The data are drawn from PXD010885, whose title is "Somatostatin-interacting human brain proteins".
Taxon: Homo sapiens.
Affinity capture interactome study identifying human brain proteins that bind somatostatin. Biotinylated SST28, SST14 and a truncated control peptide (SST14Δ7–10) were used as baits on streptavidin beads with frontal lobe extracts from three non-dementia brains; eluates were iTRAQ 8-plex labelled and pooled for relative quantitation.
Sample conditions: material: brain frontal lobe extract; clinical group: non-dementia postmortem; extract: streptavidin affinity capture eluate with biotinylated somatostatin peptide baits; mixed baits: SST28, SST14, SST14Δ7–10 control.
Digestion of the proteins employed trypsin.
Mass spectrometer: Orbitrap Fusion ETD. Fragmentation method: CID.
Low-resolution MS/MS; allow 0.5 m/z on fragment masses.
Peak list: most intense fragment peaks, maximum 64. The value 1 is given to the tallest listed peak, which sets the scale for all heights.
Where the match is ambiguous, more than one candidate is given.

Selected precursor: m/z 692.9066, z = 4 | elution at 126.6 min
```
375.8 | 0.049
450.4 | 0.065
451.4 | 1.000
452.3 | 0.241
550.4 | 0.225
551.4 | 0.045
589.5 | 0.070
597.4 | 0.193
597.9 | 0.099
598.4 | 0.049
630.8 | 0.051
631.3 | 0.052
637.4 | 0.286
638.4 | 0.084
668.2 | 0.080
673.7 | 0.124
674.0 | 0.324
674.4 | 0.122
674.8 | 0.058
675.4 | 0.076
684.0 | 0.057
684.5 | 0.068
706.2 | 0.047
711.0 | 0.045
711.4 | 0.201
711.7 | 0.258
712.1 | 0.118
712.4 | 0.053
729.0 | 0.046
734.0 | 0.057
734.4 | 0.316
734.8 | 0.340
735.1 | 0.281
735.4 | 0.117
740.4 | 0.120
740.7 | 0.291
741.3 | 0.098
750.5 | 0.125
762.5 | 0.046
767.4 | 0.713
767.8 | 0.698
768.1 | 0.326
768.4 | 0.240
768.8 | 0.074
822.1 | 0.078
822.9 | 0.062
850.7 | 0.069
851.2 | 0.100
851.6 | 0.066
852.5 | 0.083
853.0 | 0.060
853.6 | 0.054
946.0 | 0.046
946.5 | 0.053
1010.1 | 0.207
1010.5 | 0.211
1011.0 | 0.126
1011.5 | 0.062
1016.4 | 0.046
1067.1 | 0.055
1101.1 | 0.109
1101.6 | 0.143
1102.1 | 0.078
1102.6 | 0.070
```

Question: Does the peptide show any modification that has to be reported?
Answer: Yes. Modification list: an iTRAQ 8-plex tag on the N-terminus, oxidation on M1, an iTRAQ 8-plex tag on K5 and an iTRAQ 8-plex tag on K16.

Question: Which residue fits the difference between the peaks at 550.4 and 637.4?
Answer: The interval measures 87.0 and matches serine (S), residue mass 87.0.

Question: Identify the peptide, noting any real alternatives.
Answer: [+304.2054]-M[+15.9949]PVIK[+304.2054]PDIANWELSVK[+304.2054] (secure, 98%)

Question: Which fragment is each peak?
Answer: y1+ 451.4, y2+ 550.4, y3+ 637.4, y4+ 750.5, y4++ 375.8, y10++ 740.4, b5++ 597.4, b10++ 852.5, b12++ 1010.5, y2+ iso1 551.4, y3+ iso1 638.4

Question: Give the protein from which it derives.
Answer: Propionyl-CoA carboxylase alpha chain, mitochondrial (PCCA, P05165), residues 549 to 564.